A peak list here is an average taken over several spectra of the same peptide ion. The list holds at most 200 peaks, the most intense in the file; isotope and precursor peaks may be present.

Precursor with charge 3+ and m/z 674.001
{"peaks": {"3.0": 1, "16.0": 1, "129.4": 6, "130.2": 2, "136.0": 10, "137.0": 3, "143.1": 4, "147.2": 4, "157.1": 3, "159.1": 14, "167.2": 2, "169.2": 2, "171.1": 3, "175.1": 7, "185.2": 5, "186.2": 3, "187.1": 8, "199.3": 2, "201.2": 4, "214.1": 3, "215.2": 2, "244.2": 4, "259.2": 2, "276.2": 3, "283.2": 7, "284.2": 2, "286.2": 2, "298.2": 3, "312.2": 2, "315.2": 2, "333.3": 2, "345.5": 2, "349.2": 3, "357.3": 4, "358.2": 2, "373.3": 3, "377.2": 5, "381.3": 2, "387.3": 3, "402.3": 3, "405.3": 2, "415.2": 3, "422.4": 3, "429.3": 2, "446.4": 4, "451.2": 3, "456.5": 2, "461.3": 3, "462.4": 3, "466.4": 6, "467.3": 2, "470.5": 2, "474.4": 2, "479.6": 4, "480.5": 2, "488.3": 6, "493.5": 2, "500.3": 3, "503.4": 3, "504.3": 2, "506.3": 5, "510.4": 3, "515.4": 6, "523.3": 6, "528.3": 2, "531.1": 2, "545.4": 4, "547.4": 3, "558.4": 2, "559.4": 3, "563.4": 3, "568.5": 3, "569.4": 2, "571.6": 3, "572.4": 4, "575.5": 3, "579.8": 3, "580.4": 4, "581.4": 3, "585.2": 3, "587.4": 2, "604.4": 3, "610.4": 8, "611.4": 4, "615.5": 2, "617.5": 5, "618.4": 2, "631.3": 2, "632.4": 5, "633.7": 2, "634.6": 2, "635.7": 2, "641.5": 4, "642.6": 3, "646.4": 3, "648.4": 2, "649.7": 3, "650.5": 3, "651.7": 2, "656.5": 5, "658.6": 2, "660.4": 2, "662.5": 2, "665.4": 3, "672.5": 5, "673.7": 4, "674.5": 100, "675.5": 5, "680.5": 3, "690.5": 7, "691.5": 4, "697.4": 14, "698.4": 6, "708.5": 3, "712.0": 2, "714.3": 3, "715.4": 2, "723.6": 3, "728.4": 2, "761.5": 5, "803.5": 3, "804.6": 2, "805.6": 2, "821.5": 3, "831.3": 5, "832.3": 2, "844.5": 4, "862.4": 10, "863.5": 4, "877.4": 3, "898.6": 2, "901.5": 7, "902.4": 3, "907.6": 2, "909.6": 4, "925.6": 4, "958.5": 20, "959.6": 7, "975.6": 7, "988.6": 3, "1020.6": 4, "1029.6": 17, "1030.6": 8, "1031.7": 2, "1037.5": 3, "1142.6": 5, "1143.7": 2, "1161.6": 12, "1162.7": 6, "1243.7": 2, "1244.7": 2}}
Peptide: VAPSGYTTTIAGGFSSGPGHR 0.99
Mods: none
Bond coverage: 14 of 20
Residues whose order the peaks leave open: V1-A2, P3-Y6, P18-G19
Fragment annotation:
958.5: y10
1029.6: y11
697.4: y7
136.0: imm. Y
610.4: y6
1030.6: y11 13C
175.1: y1
901.5: y9
959.6: y10 13C
515.4: y11^2
466.4: y4
523.3: y5
698.4: y7 13C
1142.6: y12
844.5: y8
925.6: y19^2
611.4: y6 13C
902.4: y9 13C
723.6: y15^2
1143.7: y12 13C
467.3: y4 13C
312.2: y2
1243.7: y13
1244.7: y13 13C
662.5: b14^2

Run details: Sample species: Zea mays. The fragments were produced by HCD. Low-resolution MS/MS; allow 0.5 m/z on fragment masses.